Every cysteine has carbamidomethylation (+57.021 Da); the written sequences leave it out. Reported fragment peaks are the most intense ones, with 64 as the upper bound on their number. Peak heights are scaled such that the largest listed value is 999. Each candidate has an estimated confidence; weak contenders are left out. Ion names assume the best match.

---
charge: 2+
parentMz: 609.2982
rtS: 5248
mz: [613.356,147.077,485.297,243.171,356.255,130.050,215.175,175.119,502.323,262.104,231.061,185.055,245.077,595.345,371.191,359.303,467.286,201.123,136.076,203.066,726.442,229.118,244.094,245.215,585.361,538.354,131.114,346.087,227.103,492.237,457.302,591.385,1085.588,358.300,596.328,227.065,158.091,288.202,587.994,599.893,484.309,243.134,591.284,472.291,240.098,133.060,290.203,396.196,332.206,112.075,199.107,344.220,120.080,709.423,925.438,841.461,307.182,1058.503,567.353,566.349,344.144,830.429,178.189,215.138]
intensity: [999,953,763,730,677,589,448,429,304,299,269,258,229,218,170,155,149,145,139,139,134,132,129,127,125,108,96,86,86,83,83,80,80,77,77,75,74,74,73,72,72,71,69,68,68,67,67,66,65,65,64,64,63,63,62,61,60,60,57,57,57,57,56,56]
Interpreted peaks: b5 (613.36), y1 (147.08), b4 (485.30), b2 (243.17), b3 (356.26), y1-NH3 (130.05), a2 (215.18), y2 (262.10), int DD (231.06), y2-NH3 (245.08), b5-H2O (595.35), int LEQ (371.19), b4-H2O (467.29), int LD-CO (201.12), int DD-CO (203.07), b6 (726.44), int LD (229.12), y2-H2O (244.09), a5 (585.36), int DDD (346.09), a4 (457.30), b5-NH3 (596.33), int LE (243.13), b7 (841.46), int LDD (344.14), int LE-CO (215.14)
Putative IDs: {"[Dimethyl]-TLLEQLDDDQ": "strong, 90%"}
PTMs: dimethylation on the N-terminus
Calculated mass: 1216.5823 Da
Error: -0.4 ppm
Bonds covered: 8 of 9
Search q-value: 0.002
Protein's organism: Mus musculus
Neutral mass: 1216.582 Da
Order taken from the database: T1-L2

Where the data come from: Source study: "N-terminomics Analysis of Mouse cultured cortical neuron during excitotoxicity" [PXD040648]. Taxon: Mus musculus. RIPA lysates, acetone precipitation, reduction/alkylation, light/heavy formaldehyde dimethylation, 1:1 mixing, trypsin digestion, polyglycerol-aldehyde negative selection of N-terminal peptides (TAILS), SDB-RPS desalting, fractionation, LC-MS/MS on LTQ-Orbitrap. Recorded for this sample: strain: C57BL/6; material: primary cortical neurons (embryonic, 7 days in vitro); medium: neurobasal medium with B27; extract: N-terminal peptide enrichment (TAILS); fraction: fraction 1. Digestion: trypsin. MS instrument: LTQ Orbitrap | fragmentation: HCD.